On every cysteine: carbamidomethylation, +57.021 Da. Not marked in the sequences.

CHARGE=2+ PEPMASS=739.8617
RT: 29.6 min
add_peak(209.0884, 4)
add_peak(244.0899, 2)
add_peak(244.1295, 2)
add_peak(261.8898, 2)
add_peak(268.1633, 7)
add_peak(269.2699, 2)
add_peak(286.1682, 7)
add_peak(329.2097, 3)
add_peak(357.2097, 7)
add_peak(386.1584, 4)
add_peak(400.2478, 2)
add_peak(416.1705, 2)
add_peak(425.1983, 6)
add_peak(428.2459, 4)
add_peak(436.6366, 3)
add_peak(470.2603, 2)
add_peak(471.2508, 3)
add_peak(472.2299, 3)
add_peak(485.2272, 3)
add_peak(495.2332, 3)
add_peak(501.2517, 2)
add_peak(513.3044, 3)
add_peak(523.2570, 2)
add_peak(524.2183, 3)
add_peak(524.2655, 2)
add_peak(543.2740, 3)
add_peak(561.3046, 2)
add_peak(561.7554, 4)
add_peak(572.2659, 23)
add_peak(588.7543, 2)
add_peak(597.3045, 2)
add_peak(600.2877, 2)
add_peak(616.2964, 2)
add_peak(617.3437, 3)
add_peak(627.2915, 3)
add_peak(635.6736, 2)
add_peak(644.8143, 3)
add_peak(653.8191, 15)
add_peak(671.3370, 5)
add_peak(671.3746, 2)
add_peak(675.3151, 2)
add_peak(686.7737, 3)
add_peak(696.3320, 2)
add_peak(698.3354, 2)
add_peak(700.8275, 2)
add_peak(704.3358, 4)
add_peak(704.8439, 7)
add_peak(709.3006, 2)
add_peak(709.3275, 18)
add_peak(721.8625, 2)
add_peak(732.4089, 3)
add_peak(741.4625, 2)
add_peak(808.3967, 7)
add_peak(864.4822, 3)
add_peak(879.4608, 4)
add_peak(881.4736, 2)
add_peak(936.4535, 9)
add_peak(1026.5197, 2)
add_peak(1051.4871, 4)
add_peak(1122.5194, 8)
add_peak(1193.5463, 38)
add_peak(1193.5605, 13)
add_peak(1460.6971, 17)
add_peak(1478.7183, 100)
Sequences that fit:
- ATLAADQVHFYDK (firm, 99%)
Mods: none
Chemical formula: C67H99N17O21
Matched intensity: 59%
Cleavages seen: 10 of 12
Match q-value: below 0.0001
Measured neutral mass: 1477.709 Da
Residues the ladder does not order: Y11-K13
Fragment annotation: 425.1983 y3, 572.2659 y4, 709.3275 y5, 808.3967 y6, 936.4535 y7, 1051.4871 y8, 1122.5194 y9, 561.7554 y9(2+), 1193.5605 y10, 653.8191 y11(2+), 704.3358 y12(2+), 357.2097 b4, 428.2459 b5, 543.2740 b6, 671.3370 b7, 244.1295 y2-H2O, 644.8143 y11-H2O(2+), 268.1633 b3-H2O, 600.2877 b11-H2O(2+), 1478.7183 prec

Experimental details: Peptides were produced with trypsin as the protease.